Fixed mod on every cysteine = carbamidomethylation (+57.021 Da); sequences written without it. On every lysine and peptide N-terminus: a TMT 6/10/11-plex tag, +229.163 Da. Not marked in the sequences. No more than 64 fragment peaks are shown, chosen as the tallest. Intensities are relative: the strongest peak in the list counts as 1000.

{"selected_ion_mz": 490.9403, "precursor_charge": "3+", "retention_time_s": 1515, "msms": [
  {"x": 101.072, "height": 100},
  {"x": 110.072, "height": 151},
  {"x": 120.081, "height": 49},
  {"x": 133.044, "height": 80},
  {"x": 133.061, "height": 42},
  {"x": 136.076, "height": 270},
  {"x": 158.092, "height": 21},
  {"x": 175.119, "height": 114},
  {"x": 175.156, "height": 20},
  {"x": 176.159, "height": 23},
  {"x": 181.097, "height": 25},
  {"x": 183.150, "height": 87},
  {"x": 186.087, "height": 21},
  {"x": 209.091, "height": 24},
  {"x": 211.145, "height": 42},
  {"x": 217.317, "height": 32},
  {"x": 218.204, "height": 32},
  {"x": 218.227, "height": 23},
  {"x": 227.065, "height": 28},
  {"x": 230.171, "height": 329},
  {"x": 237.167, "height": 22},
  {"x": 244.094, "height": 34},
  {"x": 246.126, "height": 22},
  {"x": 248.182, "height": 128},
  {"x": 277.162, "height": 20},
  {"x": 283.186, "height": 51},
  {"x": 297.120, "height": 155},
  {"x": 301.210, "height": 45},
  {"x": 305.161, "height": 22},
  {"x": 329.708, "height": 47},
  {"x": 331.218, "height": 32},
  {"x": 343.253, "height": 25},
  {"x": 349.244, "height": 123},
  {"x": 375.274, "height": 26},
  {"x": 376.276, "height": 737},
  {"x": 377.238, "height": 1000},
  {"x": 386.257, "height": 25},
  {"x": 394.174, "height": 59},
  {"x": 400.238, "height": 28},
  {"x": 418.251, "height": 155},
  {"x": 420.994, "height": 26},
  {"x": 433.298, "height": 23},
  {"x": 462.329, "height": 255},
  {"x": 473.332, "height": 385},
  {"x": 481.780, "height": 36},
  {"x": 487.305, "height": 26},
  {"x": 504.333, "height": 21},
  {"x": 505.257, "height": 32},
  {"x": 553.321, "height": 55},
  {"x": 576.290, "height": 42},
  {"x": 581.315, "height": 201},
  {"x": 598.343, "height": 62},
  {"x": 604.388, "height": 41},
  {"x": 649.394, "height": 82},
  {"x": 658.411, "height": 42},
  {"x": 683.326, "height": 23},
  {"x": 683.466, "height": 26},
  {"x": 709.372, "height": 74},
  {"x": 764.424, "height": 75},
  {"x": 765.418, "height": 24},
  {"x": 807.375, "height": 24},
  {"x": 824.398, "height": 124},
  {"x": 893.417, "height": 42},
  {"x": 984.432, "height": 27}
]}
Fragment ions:
y1 +K: 376.276
y3 +DI: 604.388
b2 +M[Oxidation]Q: 505.257
b3 +A: 576.290
immonium Q: 101.072
immonium Y: 136.076
cleaved tag: 230.171
Top hit: M[Oxidation]QAYQDIK (prob. 45%)
Neutral mass: 1469.799 Da
Likely interfering peptide: TSYQDCIK (3+), giving b2 418.251, b3 581.315, y3 649.394, b4 709.372, b5 824.398, b6 984.432

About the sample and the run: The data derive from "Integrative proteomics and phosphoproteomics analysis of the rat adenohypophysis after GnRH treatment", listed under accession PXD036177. The biological source of the sample is Rattus norvegicus. Enzyme: trypsin. Acquired on Q Exactive HF with HCD.